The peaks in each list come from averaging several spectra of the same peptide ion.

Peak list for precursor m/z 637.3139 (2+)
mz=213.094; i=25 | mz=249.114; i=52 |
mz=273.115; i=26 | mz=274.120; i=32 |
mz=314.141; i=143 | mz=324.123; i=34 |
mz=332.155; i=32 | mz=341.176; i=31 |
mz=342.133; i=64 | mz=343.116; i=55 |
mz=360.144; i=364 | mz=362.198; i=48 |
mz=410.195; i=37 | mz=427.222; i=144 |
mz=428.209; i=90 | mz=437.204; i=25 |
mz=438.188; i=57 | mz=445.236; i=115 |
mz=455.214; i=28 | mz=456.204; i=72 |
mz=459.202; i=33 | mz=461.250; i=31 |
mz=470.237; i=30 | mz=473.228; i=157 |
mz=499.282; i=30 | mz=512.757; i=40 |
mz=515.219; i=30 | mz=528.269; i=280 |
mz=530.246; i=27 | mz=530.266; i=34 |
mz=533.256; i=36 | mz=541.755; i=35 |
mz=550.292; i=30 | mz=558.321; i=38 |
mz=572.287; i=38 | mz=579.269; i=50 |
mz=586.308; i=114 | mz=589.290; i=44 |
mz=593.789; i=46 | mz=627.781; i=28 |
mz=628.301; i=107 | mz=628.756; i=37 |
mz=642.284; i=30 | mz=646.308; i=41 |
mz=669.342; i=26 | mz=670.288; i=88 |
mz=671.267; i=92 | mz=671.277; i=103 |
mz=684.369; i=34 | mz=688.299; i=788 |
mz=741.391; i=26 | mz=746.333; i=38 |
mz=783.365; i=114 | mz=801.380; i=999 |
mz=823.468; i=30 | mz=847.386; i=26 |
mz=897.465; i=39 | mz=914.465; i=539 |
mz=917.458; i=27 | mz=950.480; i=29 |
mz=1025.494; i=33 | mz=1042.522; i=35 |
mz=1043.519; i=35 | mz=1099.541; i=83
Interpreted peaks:
y2 213.094
internal-SGQ 273.115
internal-LC[+57.0215] 274.120
y3 314.141
a4 332.155
b4-18 342.133
b4-17 343.116
b4 360.144
y4 427.222
a5 445.236
b5-18 455.214
b5-17 456.204
b5 473.228
y9-18(2+) 512.757
y5 528.269
y10-17(2+) 541.755
a6 558.321
b6 586.308
y11(2+) 593.789
parent-18(2+) 628.301
y6-18 670.288
y6 688.299
b7 746.333
y7-18 783.365
y7 801.380
b8 847.386
y8 914.465
y9-17 1025.494
y9 1042.522
y9 isotope 1043.519
y10 1099.541
Best candidate: SSGQILC[+57.0215]TLTGH (prob. 0.99)
Modified residues: carbamidomethylation on C7 | Share of listed intensity explained: 78% | Backbone bonds with an ion: 10 of 11 | Order not fixed by the main ion series: G11-H12

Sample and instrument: Biological source: Zea mays. Fragmented by CID.